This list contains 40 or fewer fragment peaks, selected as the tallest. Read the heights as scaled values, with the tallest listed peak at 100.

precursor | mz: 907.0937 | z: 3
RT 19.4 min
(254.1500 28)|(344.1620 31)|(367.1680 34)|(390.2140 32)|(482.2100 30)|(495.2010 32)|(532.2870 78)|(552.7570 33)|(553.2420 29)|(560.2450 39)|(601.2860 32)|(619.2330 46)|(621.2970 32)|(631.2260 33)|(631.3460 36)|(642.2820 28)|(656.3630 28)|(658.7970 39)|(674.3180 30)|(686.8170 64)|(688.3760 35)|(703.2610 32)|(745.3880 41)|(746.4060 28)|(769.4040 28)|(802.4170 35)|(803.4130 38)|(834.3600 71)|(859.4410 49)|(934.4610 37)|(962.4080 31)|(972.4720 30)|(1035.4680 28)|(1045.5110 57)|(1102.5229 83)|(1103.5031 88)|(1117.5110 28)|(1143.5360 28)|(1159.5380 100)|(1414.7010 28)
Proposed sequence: SGSGSGSGSGIQAAAGTGAVGGGEGGGGVAAGSAR
Chance of being right: 90%
Molecular formula: C105H175N39O46
Precursor error: +1.4 ppm
Share of listed intensity explained: 46%
Bond coverage: 12 of 34
Protein's organism: Chlamydomonas reinhardtii
Matched peaks:
* 390.21 = y4
* 532.29 = y6
* 621.30 = y16-NH3 2+
* 631.35 = y7
* 688.38 = y8
* 703.26 = b10-H2O
* 745.39 = y9
* 802.42 = y10
* 834.36 = b11
* 859.44 = y11
* 934.46 = y24-H2O 2+
* 962.41 = b12
* 1045.51 = y13
* 1102.52 = y14
* 1159.54 = y15

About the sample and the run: The sample analysed here came from Chlamydomonas reinhardtii. Sample details: material: purified mitochondria; extract: immunoprecipitation eluate. Proteins were subjected to digestion with trypsin. Instrument = Q Exactive.